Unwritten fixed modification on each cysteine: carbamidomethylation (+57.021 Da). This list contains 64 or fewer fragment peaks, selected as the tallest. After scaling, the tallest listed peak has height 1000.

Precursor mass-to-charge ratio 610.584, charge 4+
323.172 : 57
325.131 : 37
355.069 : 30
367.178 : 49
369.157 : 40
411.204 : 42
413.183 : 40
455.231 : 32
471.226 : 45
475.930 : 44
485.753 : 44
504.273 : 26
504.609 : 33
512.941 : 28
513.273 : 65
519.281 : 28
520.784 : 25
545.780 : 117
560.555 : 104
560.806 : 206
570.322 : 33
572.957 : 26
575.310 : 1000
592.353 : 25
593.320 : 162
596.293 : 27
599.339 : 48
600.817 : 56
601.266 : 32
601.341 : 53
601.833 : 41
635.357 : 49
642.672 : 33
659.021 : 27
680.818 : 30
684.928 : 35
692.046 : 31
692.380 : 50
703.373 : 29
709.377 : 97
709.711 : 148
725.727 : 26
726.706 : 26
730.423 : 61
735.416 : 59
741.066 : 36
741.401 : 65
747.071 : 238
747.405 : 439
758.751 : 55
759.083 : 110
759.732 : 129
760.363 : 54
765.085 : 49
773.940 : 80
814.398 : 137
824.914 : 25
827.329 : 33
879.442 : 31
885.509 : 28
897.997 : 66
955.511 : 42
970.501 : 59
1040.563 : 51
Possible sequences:
* SIISIKQDEDKIVPIDDHKVF (prob. 0.99)
Monoisotopic mass: 2438.3057 Da
Cleavages seen: 11 of 20
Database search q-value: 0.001
Protein's organism: Chlamydomonas reinhardtii
Measured neutral mass: 2438.307 Da
Residues whose order the peaks leave open: S1-I2, S4-I5, K6-D8, D10-V13, P14-I15, H18-K19
Peak annotations: 323.172 [y5²⁺]; 475.930 [y12³⁺]; 485.753 [y8²⁺]; 560.555 [y19⁴⁺]; 560.806 [y19⁴⁺+i]; 642.672 [y16³⁺]; 709.377 [y18³⁺]; 709.711 [y18³⁺+i]; 725.727 [b19³⁺]; 735.416 [b13²⁺]; 747.071 [y19³⁺]; 747.405 [y19³⁺+i]; 758.751 [b20³⁺]; 759.083 [b20³⁺+i]; 760.363 [y6]; 885.509 [b8]; 897.997 [b16²⁺]; 955.511 [b17²⁺]; 970.501 [y8]

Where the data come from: Organism(s): Chlamydomonas reinhardtii. Sample conditions: run type: fraction series; strain: UTEX 90; material: whole-cell native extract; treatment: DSSO crosslinking (0.5 mM, 1 hour); extract: size exclusion chromatography fraction of native extract; fraction: SEC fraction 14. The protease here was chymotrypsin. Fragment spectra were generated by CID and measured on Orbitrap Fusion Lumos.